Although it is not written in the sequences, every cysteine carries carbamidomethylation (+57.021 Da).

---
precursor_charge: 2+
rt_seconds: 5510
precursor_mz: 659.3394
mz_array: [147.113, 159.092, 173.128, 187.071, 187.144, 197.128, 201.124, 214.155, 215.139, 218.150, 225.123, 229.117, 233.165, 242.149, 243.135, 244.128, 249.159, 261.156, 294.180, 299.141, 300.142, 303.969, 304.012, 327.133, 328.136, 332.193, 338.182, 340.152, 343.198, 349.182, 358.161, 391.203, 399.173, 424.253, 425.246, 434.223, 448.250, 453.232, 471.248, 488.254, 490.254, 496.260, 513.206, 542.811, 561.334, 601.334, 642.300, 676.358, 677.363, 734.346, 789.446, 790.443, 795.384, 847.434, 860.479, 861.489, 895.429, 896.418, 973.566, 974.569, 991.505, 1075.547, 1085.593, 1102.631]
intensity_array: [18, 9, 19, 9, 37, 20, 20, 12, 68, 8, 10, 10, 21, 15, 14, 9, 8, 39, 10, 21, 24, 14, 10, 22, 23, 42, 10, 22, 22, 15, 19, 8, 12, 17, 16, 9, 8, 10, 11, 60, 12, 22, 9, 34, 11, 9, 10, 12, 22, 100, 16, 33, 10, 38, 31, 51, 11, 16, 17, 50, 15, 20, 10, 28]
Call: ELDLLGGWTDAK (near certain)
Calculated mass: 1316.6612 Da | Protein match: SH3 domain-binding protein 4 (SH3BP4, E1BB46) | Taxon: Bos taurus | Measured neutral mass: 1316.664 Da | Order not shown by the fragments: E1-L2, G6-W8, T9-D10
What each peak is: 734.346 y7+, 215.139 a2+, 847.434 y8+, 340.152 b3-H2O+, 201.124 y2-NH3+, 1075.547 y10+, 358.161 b3+, 147.113 y1+, 243.135 b2+, 471.248 b4+, 453.232 b4-H2O+, 225.123 b2-H2O+, 434.223 y4+, 159.092 immonium W, 218.150 y2+
Further peaks fit a co-eluting peptide: TLQLALDLVSSR/2 at m/z 658.38, with 343.198 b3+, 349.182 y3+, 448.250 y4+, 561.334 y5+, 676.358 y6+, 789.446 y7+, 860.479 y8+, 973.566 y9+

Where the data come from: Sample from Bos taurus. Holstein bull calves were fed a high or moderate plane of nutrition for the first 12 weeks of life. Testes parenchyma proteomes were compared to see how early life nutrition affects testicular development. Sample conditions: material: testes parenchyma. Protease for the digest: trypsin. Instrument: Q Exactive; fragmentation: HCD.